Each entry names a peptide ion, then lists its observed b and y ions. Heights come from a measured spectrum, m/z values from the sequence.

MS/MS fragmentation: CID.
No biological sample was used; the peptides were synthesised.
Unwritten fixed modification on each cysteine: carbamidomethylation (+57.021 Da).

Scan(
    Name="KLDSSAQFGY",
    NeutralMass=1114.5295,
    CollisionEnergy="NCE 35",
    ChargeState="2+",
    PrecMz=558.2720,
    mz=[182.081, 239.103, 242.186, 266.142, 357.213, 386.171, 439.224, 444.245, 467.735, 514.230, 531.277, 585.267, 602.314, 672.299, 730.373, 759.331, 874.358, 877.441, 934.463, 987.442],
    intensity=[42, 46, 3, 1, 12, 74, 8, 11, 53, 20, 18, 12, 27, 9, 100, 11, 6, 88, 98, 1],
    annotation=["y1", "y2", "b2", "b5++", "b3", "y3", "b8++", "b4", "b9++", "y4", "b5", "y5", "b6", "y6", "b7", "y7", "y8", "b8", "b9", "y9"]
)

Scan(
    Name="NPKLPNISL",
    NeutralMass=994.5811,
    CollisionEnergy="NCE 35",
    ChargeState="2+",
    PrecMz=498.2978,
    mz=[212.103, 219.134, 227.145, 332.218, 340.198, 389.235, 392.750, 432.751, 441.276, 446.261, 453.282, 543.314, 550.335, 656.398, 664.378, 777.462, 784.493, 864.494, 881.545],
    intensity=[2, 41, 1, 4, 4, 23, 1, 100, 21, 2, 16, 20, 2, 9, 11, 64, 5, 6, 1],
    annotation=["b2", "y2", "b4++", "y3", "b3", "b7++", "y7++", "b8++", "y8++", "y4", "b4", "y5", "b5", "y6", "b6", "b7", "y7", "b8", "y8"]
)

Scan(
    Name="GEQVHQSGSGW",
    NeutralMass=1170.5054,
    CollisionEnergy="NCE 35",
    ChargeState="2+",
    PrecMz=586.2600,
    mz=[187.071, 205.097, 262.119, 276.132, 315.130, 340.162, 349.151, 406.172, 412.188, 414.198, 429.199, 484.215, 493.204, 493.228, 551.257, 557.749, 621.263, 679.316, 758.322, 766.348, 823.369, 857.390, 910.401, 967.423, 985.449],
    intensity=[10, 48, 65, 1, 28, 1, 20, 23, 2, 23, 1, 29, 77, 77, 30, 2, 20, 31, 77, 56, 44, 28, 77, 100, 18],
    annotation=["b2", "y1", "y2", "b5++", "b3", "b6++", "y3", "y4", "b8++", "b4", "y8++", "b10++", "y5", "y9++", "b5", "y10++", "y6", "b6", "y7", "b7", "b8", "y8", "b9", "b10", "y9"]
)

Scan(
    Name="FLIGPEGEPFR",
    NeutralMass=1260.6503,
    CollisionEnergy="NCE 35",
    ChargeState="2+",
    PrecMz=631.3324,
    mz=[261.160, 303.156, 322.187, 367.677, 374.244, 416.203, 419.240, 431.265, 501.256, 528.318, 548.283, 557.798, 605.304, 657.361, 714.382, 734.347, 831.400, 843.425, 888.421, 940.477, 1001.505, 1087.546, 1114.589],
    intensity=[26, 1, 1, 1, 8, 24, 15, 9, 100, 1, 3, 5, 11, 3, 1, 2, 43, 9, 76, 1, 29, 1, 1],
    annotation=["b2", "y5++", "y2", "y6++", "b3", "y7++", "y3", "b4", "y9++", "b5", "y4", "y10++", "y5", "b6", "b7", "y6", "y7", "b8", "y8", "b9", "y9", "b10", "y10"]
)

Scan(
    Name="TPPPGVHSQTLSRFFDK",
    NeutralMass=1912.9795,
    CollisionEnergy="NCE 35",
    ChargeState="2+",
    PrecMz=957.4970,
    mz=[296.160, 387.201, 393.213, 409.208, 450.235, 451.230, 507.274, 549.303, 556.277, 558.296, 571.304, 614.820, 679.862, 683.349, 686.362, 712.378, 732.883, 753.397, 761.394, 773.394, 799.410, 809.920, 826.931, 858.447, 884.444, 901.453, 906.973, 912.494, 1002.500, 1013.541, 1115.584, 1141.600, 1202.616, 1228.632, 1358.718, 1365.691, 1464.759, 1505.786, 1521.781, 1618.834, 1652.854, 1715.886, 1767.881],
    intensity=[1, 1, 1, 1, 1, 1, 1, 1, 1, 1, 1, 1, 1, 1, 1, 1, 1, 1, 4, 1, 2, 6, 5, 100, 50, 3, 15, 2, 1, 2, 1, 1, 1, 4, 1, 4, 1, 1, 1, 7, 1, 10, 1],
    annotation=["b3", "b8++", "b4", "y3", "b5", "b9++", "y8++", "b6", "y4", "b11++", "y9++", "y10++", "b13++", "y11++", "b7", "y5", "y12++", "b14++", "y13++", "b8", "y6", "y14++", "b15++", "y15++", "b16++", "b9", "y16++", "y7", "b10", "y8", "b11", "y9", "b12", "y10", "b13", "y11", "y12", "b14", "y13", "y14", "b15", "y15", "b16"]
)

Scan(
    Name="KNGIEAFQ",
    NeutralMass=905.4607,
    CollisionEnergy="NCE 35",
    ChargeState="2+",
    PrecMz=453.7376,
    mz=[147.076, 207.129, 243.145, 294.145, 300.167, 307.169, 365.182, 380.703, 413.251, 494.225, 542.293, 607.309, 613.330, 664.330, 760.399, 778.373],
    intensity=[30, 1, 2, 32, 1, 1, 15, 8, 19, 21, 21, 1, 34, 3, 100, 1],
    annotation=["y1", "b4++", "b2", "y2", "b3", "b6++", "y3", "b7++", "b4", "y4", "b5", "y5", "b6", "y6", "b7", "y7"]
)

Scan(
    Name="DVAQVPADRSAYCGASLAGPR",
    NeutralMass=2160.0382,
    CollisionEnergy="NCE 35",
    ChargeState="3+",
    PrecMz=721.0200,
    mz=[215.103, 257.161, 272.172, 286.140, 300.677, 329.193, 336.195, 400.230, 414.198, 444.721, 513.267, 513.314, 520.262, 526.253, 555.781, 561.772, 600.346, 605.288, 610.320, 637.312, 671.383, 681.357, 683.338, 728.405, 740.852, 745.838, 824.873, 824.897, 874.431, 881.415, 888.436, 916.933, 938.460, 945.444, 952.485, 973.979, 1039.517, 1051.499, 1110.554, 1122.536, 1273.617, 1433.648],
    intensity=[1, 1, 2, 1, 1, 14, 1, 10, 6, 3, 24, 24, 1, 2, 1, 1, 9, 1, 1, 6, 3, 1, 1, 8, 1, 3, 100, 100, 18, 7, 4, 33, 7, 6, 1, 7, 1, 2, 3, 1, 1, 1],
    annotation=["b2", "y5++", "y2", "b3", "y6++", "y3", "y7++", "y4", "b4", "y9++", "b5", "y5", "b10++", "y10++", "b11++", "y11++", "y6", "y12++", "b6", "b12++", "y7", "b7", "y13++", "y8", "y14++", "b14++", "b16++", "y16++", "y17++", "b17++", "y9", "b18++", "y18++", "b19++", "b9", "y19++", "b10", "y10", "b11", "y11", "b12", "b13"]
)

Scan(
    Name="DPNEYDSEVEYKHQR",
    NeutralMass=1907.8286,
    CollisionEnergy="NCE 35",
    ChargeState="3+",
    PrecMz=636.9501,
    mz=[213.087, 220.622, 284.669, 303.178, 327.130, 366.201, 430.722, 440.236, 456.173, 480.257, 544.778, 568.331, 588.294, 619.236, 645.807, 727.339, 731.395, 734.263, 735.307, 791.860, 803.836, 821.295, 848.882, 860.437, 867.866, 897.408, 950.337, 959.506, 1049.406, 1088.548, 1175.580, 1178.448, 1341.512, 1453.671, 1469.607],
    intensity=[3, 2, 1, 2, 3, 5, 2, 9, 13, 9, 3, 2, 17, 13, 21, 100, 3, 2, 1, 45, 1, 1, 23, 2, 1, 1, 1, 1, 1, 1, 1, 1, 1, 1, 1],
    annotation=["b2", "y3++", "y4++", "y2", "b3", "y5++", "y6++", "y3", "b4", "y7++", "y8++", "y4", "y9++", "b5", "y10++", "y11++", "y5", "b6", "b12++", "y12++", "b13++", "b7", "y13++", "y6", "b14++", "y14++", "b8", "y7", "b9", "y8", "y9", "b10", "b11", "y11", "b12"]
)

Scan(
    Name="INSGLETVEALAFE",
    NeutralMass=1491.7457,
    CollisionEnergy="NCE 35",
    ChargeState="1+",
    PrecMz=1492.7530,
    mz=[479.250, 485.272, 550.287, 614.314, 679.330, 715.362, 778.398, 814.430, 879.446, 943.473, 1008.488, 1014.510, 1121.573, 1127.594, 1178.594, 1198.631, 1265.626, 1345.700],
    intensity=[1, 1, 1, 2, 3, 2, 3, 7, 2, 8, 1, 34, 1, 49, 1, 83, 2, 100],
    annotation=["y4", "b5", "y5", "b6", "y6", "b7", "y7", "b8", "y8", "b9", "y9", "b10", "y10", "b11", "y11", "b12", "y12", "b13"]
)

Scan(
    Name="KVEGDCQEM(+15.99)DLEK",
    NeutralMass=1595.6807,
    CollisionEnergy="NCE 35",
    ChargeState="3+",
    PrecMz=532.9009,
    mz=[179.110, 195.123, 207.621, 228.171, 252.637, 265.134, 276.155, 326.155, 345.150, 357.213, 389.239, 409.179, 414.235, 504.266, 529.262, 547.218, 592.234, 604.732, 620.745, 651.302, 661.274, 685.266, 689.292, 725.795, 734.800, 780.344, 817.351, 908.403, 946.393, 1068.434, 1093.429, 1208.456, 1240.482, 1321.540],
    intensity=[1, 1, 1, 7, 1, 1, 18, 5, 17, 36, 7, 31, 4, 26, 1, 14, 3, 13, 22, 68, 28, 11, 29, 100, 6, 76, 13, 12, 4, 1, 1, 1, 1, 1],
    annotation=["b3++", "y3++", "b4++", "b2", "y4++", "b5++", "y2", "y5++", "b6++", "b3", "y3", "b7++", "b4", "y4", "b5", "b9++", "y9++", "b10++", "y10++", "y5", "b11++", "y11++", "b6", "b12++", "y12++", "y6", "b7", "y7", "b8", "y8", "b9", "b10", "y10", "b11"]
)